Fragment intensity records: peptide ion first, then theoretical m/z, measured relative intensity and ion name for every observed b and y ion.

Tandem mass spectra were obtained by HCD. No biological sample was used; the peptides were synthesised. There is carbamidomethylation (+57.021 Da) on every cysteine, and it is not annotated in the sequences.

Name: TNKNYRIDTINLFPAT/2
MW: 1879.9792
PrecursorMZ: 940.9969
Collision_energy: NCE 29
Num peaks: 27
120.07 1 y1
191.10 5 y2
216.10 4 b2
288.16 100 y3
344.19 2 b3
435.22 20 y4
458.24 1 b4
503.26 2 b8^2+
553.78 3 b9^2+
610.33 5 b10^2+
621.30 1 b5
667.35 48 b11^2+
723.89 34 b12^2+
777.40 3 b6
797.42 26 b13^2+
845.95 3 b14^2+
881.47 4 b15^2+
890.47 2 y15^2+
890.48 2 b7
1005.51 11 b8
1106.56 3 b9
1219.64 7 b10
1333.69 12 b11
1423.76 1 y12
1446.77 19 b12
1537.80 1 y13
1593.84 66 b13

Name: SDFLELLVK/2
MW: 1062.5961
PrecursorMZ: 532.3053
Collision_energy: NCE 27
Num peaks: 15
147.11 20 y1
203.07 60 b2
246.18 14 y2
350.13 45 b3
359.27 12 y3
431.28 41 y7^2+
463.22 6 b4
472.35 20 y4
592.26 5 b5
601.39 89 y5
705.35 6 b6
714.48 95 y6
818.43 4 b7
861.54 100 y7
976.57 11 y8

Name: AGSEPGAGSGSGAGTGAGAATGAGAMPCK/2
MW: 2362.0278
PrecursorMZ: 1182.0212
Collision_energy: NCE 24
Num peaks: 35
307.14 3 y2
345.14 3 b4
404.20 38 y3
535.24 9 y4
570.25 7 b7
606.27 5 y5
627.27 3 b8
663.30 7 y6
714.31 9 b9
734.33 4 y7
791.35 9 y8
858.36 3 b11
892.40 8 y9
897.40 4 y22^2+
915.38 3 b12
963.44 5 y10
986.42 7 b13
1009.95 100 y25^2+
1074.48 3 y26^2+
1091.50 10 y12
1144.49 5 b15
1162.53 3 y13
1219.56 8 y14
1272.55 3 b17
1320.60 4 y15
1377.62 11 y16
1400.60 5 b19
1471.64 5 b20
1505.68 5 y18
1649.74 5 y20
1700.75 3 b23
1736.77 4 y21
1793.79 8 y22
1828.81 3 b25
1959.85 7 b26

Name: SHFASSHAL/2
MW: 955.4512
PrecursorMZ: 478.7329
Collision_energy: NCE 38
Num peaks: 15
132.10 5 y1
203.14 4 y2
225.10 100 b2
340.20 12 y3
372.17 23 b3
377.67 6 b7^2+
413.19 1 b8^2+
427.23 3 y4
435.22 1 y8^2+
443.20 13 b4
514.26 4 y5
530.24 14 b5
585.30 7 y6
617.27 6 b6
732.37 7 y7

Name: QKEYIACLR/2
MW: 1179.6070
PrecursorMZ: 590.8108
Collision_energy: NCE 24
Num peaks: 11
175.12 15 y1
257.16 6 b2
288.20 5 y2
386.20 16 b3
448.23 17 y3
519.27 76 y4
526.78 18 y8^2+
549.27 5 b4
632.35 39 y5
795.42 56 y6
924.46 100 y7

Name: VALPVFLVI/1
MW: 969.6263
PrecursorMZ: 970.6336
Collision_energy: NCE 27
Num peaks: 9
171.11 7 b2
231.17 6 y2
284.20 11 b3
381.25 17 b4
480.32 11 b5
627.39 100 b6
687.44 45 y6
740.47 48 b7
839.54 24 b8

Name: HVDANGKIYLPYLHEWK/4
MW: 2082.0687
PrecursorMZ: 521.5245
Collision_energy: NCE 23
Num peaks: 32
147.11 5 y1
237.13 18 b2
300.15 36 y4^2+
333.19 48 y2
352.16 5 b3
356.69 22 y5^2+
403.55 15 b11^3+
418.22 26 b8^2+
462.23 12 y3
486.75 61 y7^2+
499.76 37 b9^2+
516.29 16 y12^3+
537.24 7 b5
543.29 23 y8^2+
556.30 100 b10^2+
577.98 22 y14^3+
584.30 69 b15^3+
594.26 17 b6
599.29 62 y4
604.82 9 b11^2+
616.32 21 y15^3+
624.82 20 y9^2+
646.33 18 b16^3+
649.34 25 y16^3+
681.37 43 y10^2+
686.36 71 b12^2+
712.38 37 y5
722.36 19 b7
742.90 19 b13^2+
875.44 7 y6
972.49 32 y7
973.51 15 y16^2+

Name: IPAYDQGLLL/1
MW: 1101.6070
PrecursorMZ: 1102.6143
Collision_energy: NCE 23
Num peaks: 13
211.14 1 b2
282.18 1 b3
445.24 2 b4
543.35 6 y5
560.27 9 b5
658.38 4 y6
688.33 18 b6
745.35 20 b7
821.44 6 y7
858.44 81 b8
892.48 2 y8
971.52 100 b9
989.53 13 y9

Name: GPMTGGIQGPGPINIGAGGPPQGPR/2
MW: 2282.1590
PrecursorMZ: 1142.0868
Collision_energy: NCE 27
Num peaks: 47
155.08 4 b2
175.12 3 y1
272.17 8 y2
286.12 2 b3
329.19 20 y3
387.17 8 b4
444.19 5 b5
457.25 6 y4
501.21 9 b6
554.30 6 y5
614.30 31 b7
651.36 42 y6
665.86 2 y14^2+
708.38 17 y7
742.36 52 b8
742.90 18 y16^2+
765.40 45 y8
771.41 21 y17^2+
799.38 36 b9
835.44 19 y18^2+
836.44 19 y9
891.98 6 y19^2+
893.46 94 y10
896.43 4 b10
920.49 7 y20^2+
949.01 13 y21^2+
953.45 11 b11
999.53 16 y22^2+
1006.54 24 y11
1065.05 4 y23^2+
1113.58 3 y24^2+
1120.59 51 y12
1163.59 20 b13
1233.67 3 y13
1277.63 9 b14
1330.72 22 y14
1387.74 9 y15
1390.71 21 b15
1447.74 3 b16
1484.80 68 y16
1518.77 9 b17
1541.82 100 y17
1575.79 2 b18
1632.82 8 b19
1669.88 39 y18
1839.98 4 y20
1954.98 2 b22

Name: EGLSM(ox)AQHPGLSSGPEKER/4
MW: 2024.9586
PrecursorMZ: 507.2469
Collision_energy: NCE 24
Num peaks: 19
175.12 3 y1
187.07 6 b2
300.16 3 b3
329.68 2 y5^2+
386.20 13 y11^3+
431.89 18 y12^3+
445.22 3 y8^2+
474.58 11 y13^3+
498.25 100 y14^3+
530.28 4 y10^2+
547.27 61 y15^3+
576.28 93 y16^3+
578.80 26 y11^2+
613.97 10 y17^3+
632.98 5 y18^3+
647.33 8 y12^2+
711.36 3 y13^2+
746.88 7 y14^2+
820.40 3 y15^2+

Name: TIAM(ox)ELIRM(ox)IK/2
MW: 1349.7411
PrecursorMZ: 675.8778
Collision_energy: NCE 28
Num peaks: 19
147.11 49 y1
215.14 51 b2
260.20 15 y2
286.18 23 b3
433.21 11 b4
472.77 15 b8^2+
533.29 17 y8^2+
546.28 25 b9^2+
562.25 10 b5
563.33 29 y4
568.81 100 y9^2+
625.35 12 y10^2+
789.50 13 y6
918.54 30 y7
944.52 13 b8
1065.58 22 y8
1091.56 17 b9
1136.62 50 y9
1204.64 34 b10

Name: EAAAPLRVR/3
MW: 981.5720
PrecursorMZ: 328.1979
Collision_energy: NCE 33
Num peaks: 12
175.12 32 y1
215.65 2 y3^2+
272.19 7 y4^2+
274.19 8 y2
320.72 100 y5^2+
356.23 50 y6^2+
391.75 55 y7^2+
427.27 10 y8^2+
430.29 2 y3
543.37 5 y4
640.43 11 y5
711.46 1 y6

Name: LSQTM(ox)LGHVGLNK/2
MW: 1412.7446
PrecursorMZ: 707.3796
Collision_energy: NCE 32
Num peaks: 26
147.11 40 y1
201.12 20 b2
261.16 63 y2
329.18 6 b3
374.24 12 y3
430.23 12 b4
431.26 92 y4
492.25 5 b9^2+
492.77 8 y9^2+
530.33 47 y5
543.29 24 y10^2+
577.27 10 b5
607.32 21 y11^2+
650.84 51 y12^2+
667.39 32 y6
690.35 11 b6
724.41 100 y7
837.49 61 y8
884.43 15 b8
983.50 16 b9
984.53 43 y9
1040.52 12 b10
1085.58 60 y10
1153.60 11 b11
1267.65 7 b12
1300.67 7 y12

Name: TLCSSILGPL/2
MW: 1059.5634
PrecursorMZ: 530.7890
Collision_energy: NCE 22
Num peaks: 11
132.10 6 y1
215.14 10 b2
229.15 100 y2
286.18 81 y3
399.26 32 y4
512.34 4 y5
599.38 5 y6
662.32 16 b6
775.40 10 b7
832.42 28 b8
846.44 5 y8